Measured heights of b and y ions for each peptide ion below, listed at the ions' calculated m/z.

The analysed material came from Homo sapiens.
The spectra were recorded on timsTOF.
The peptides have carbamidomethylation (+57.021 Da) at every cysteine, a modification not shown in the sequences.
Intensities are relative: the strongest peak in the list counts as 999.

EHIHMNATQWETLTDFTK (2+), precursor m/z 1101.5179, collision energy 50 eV
267.1088/842 b2
380.1928/519 b3
395.2289/999 y3
517.2518/304 b4
648.2922/656 b5
825.4352/274 y7
833.3723/343 b7

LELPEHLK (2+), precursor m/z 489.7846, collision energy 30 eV
243.1339/529 b2
397.2558/818 y3
526.2984/283 y4
623.3511/999 y5
719.3723/176 b6
736.4352/604 y6
865.4778/545 y7

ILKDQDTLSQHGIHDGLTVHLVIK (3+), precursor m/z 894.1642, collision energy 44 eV
359.2653/999 y3
470.2973/534 b4
598.3559/305 b5
701.4142/548 y13(2+)
708.4767/451 y6
769.9437/916 y14(2+)
809.5244/278 y7
814.4305/569 b7
877.4890/409 y16(2+)
979.6299/201 y9
984.5549/423 y18(2+)
1014.5466/451 b9
1105.0717/527 b20(2+)
1106.0977/652 y20(2+)
1161.6136/548 b21(2+)
1163.6111/319 y21(2+)
1211.1478/423 b22(2+)
1284.2007/860 y23(2+)

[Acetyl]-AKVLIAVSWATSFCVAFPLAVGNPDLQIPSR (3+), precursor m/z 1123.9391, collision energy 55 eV
357.2189/530 y6(2+)
567.3865/446 b5
600.3464/999 y5
638.4236/461 b6
713.4304/384 y6
947.5002/607 b17(2+)
1096.5746/615 y10

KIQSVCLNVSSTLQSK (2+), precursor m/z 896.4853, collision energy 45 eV
362.2034/777 y3
370.2449/999 b3
457.2769/913 b4
475.2875/938 y4
556.3453/370 b5
663.3672/382 y6
750.3992/679 y7
829.4600/715 b7
849.4677/728 y8
963.5106/715 y9
1042.5714/814 b9
1236.6252/962 y11
1335.6937/419 y12
1422.7257/136 y13

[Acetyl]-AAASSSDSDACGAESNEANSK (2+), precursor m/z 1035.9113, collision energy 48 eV
256.1292/999 b3
343.1612/783 b4
348.1877/833 y3
419.2249/323 y4
662.3104/646 y6
719.2842/588 b8
749.3424/519 y7
878.3850/137 y8
905.3483/235 b10
1006.4436/294 y10
1166.4742/401 y11